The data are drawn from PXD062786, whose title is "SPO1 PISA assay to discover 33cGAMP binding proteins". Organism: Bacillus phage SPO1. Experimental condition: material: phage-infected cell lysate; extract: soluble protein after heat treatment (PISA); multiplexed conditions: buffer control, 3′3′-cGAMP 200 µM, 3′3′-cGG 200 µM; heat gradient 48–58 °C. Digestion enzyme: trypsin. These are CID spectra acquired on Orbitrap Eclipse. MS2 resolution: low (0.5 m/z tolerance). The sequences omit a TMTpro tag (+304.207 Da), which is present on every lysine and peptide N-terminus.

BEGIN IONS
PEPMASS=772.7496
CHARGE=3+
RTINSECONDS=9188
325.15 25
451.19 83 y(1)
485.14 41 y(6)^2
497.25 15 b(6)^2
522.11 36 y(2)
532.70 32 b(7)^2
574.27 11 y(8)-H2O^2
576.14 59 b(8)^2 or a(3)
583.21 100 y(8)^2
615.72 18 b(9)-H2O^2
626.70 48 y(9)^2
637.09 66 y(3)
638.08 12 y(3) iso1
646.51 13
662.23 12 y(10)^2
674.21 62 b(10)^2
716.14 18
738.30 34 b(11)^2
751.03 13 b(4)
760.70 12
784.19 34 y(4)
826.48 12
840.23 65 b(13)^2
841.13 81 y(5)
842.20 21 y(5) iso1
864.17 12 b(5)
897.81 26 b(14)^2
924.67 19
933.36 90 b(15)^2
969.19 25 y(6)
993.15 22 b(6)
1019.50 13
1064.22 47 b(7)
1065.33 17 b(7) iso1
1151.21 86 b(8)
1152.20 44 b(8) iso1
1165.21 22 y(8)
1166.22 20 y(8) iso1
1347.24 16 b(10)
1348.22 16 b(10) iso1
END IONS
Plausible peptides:
#1 ALDM(ox)LEASPVQGFDAK	99%
PTMs: oxidation on M4; Elemental formula: C90[13C]14H168N20[15N]4O32S; Calculated mass: 2315.2328 Da; Matched intensity: 92%; Backbone bonds with an ion: 11 of 15; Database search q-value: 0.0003; Order not fixed by the main ion series: A1-M4, P9-V10